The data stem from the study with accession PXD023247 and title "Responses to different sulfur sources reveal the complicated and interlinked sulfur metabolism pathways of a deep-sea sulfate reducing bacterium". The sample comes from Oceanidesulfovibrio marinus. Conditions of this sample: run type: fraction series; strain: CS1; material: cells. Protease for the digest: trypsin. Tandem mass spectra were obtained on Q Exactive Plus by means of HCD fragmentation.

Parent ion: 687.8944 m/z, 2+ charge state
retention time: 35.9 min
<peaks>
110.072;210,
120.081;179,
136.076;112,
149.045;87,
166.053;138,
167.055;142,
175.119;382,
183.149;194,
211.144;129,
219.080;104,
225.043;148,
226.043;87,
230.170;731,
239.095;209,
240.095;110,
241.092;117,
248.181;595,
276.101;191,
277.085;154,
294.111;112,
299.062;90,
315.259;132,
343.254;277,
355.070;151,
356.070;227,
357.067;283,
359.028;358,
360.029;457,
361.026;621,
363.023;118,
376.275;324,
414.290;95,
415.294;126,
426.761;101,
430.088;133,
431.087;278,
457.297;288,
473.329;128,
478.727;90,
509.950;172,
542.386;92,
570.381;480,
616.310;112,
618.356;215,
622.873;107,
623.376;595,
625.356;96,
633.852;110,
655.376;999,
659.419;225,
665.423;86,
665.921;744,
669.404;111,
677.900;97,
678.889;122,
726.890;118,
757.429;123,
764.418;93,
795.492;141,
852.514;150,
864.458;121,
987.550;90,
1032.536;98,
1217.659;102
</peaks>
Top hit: [TMT6plex]-ILADN[Deamidated]GLVSSR
Assignment confidence: outside chance, 25%
Lower-ranked matches: -
Observed mass: 1373.774 Da
Explained peaks: 230.170 cleaved tag; 175.119 y1; 343.254 b1; 618.356 y6; 315.259 a1; 757.429 b5; 678.889 precursor-H2O++; 1032.536 y10